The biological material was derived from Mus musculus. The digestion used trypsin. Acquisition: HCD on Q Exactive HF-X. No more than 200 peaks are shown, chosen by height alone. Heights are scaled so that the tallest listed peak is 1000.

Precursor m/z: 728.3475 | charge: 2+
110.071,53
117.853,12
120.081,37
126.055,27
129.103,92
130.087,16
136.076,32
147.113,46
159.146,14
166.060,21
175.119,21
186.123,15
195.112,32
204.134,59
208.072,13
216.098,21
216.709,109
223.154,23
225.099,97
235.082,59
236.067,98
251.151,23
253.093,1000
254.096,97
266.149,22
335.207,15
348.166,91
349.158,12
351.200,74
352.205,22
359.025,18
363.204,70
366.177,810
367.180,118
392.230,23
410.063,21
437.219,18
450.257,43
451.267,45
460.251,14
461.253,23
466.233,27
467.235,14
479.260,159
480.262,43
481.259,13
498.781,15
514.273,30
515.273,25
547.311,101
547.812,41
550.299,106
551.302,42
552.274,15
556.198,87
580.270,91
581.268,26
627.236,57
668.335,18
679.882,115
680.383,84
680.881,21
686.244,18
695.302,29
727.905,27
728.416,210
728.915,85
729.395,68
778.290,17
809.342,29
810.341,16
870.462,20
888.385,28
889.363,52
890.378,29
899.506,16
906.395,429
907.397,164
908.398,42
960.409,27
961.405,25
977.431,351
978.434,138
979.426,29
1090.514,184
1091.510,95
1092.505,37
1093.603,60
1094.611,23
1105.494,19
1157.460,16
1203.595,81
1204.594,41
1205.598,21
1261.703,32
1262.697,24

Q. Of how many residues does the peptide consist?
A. It contains 13 residues.

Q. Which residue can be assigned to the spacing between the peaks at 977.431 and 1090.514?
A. Observed 113.083, residue mass 113.084, matched to leucine or isoleucine (L/I).

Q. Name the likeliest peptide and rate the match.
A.
#1 DHLIAPNDNDFGK: 0.99

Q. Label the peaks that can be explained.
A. 110.071 (imm(H)) | 120.081 (imm(F)) | 129.103 (y1-H2O) | 130.087 (y1-NH3) | 147.113 (y1) | 186.123 (y2-H2O) | 204.134 (y2) | 223.154 (int(HL-CO)) | 225.099 (a2) | 235.082 (b2-H2O) | 251.151 (int(HL)) | 253.093 (b2) | 254.096 (b2 isotope) | 348.166 (b3-H2O) | 351.200 (y3) | 352.205 (y3 isotope) | 366.177 (b3) | 367.180 (b3 isotope) | 451.267 (a4) | 461.253 (b4-H2O) | 466.233 (y4) | 467.235 (y4 isotope) | 479.260 (b4) | 480.262 (b4 isotope) | 550.299 (b5) | 551.302 (b5 isotope) | 556.198 (int(PNDND)) | 580.270 (y5) | 581.268 (y5 isotope) | 695.302 (y6) | 809.342 (y7) | 810.341 (y7 isotope) | 888.385 (y8-H2O) | 889.363 (y8-NH3) | 906.395 (y8) | 907.397 (y8 isotope) | 908.398 (y8 2nd isotope) | 960.409 (y9-NH3) | 961.405 (y9-NH3 isotope) | 977.431 (y9) | 978.434 (y9 isotope) | 1090.514 (y10) | 1091.510 (y10 isotope) | 1092.505 (y10 2nd isotope) | 1105.494 (b10) | 1203.595 (y11) | 1204.594 (y11 isotope) | 1205.598 (y11 2nd isotope)

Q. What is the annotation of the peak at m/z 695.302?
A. The ion observed at m/z 695.302 is y6. It represents the last 6 residues (DNDFGK), charge 1+.

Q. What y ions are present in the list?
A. y1, y2, y3, y4, y5, y6, y7, y8, y9, y10 and y11.